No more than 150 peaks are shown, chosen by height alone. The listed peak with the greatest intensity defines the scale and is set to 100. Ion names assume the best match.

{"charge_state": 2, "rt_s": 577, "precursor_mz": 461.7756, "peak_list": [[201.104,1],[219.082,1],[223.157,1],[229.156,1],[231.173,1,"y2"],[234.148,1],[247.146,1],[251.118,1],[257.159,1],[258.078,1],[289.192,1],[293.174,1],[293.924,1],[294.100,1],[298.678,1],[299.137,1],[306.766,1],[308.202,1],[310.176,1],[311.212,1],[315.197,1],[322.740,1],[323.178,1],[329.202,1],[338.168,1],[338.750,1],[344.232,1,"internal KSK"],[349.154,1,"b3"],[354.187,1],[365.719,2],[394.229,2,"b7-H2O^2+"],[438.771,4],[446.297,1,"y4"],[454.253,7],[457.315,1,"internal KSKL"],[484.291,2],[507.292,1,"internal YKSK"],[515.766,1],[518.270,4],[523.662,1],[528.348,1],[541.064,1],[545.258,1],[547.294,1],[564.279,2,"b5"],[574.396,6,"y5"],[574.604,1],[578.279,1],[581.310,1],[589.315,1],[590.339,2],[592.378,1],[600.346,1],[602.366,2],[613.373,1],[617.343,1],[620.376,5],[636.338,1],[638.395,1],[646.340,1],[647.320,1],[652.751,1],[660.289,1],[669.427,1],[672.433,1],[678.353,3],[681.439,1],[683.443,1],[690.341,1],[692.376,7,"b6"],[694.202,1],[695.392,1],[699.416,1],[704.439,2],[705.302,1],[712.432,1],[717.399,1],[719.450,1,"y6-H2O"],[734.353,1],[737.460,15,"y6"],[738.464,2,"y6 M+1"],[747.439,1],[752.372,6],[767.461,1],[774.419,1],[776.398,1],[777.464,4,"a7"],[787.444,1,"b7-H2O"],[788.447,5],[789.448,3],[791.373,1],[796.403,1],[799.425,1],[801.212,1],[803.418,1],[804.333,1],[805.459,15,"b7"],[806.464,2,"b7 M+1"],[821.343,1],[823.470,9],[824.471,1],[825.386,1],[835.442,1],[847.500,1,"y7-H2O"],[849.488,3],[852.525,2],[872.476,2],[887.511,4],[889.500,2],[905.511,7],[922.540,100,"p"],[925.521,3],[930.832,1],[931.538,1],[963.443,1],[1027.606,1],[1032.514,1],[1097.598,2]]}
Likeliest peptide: GQYKSKLV
Assignment confidence: 99%
Molecular formula: C42H71N11O12; Theoretical neutral mass: 921.5284 Da; Precursor error: +9.0 ppm; Explained intensity: 58%; Taxon: Homo sapiens; Neutral mass: 921.537 Da; Order taken from the database: G1-Q2

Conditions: The material is from Homo sapiens. Sample details: material: pancreatic islets; clinical group: non-diabetic donor; treatment: none (untreated); extract: HLA class I-bound peptides (W6/32 immunoprecipitation). Measurement was carried out with no protease digestion. Analysis was carried out on timsTOF SCP.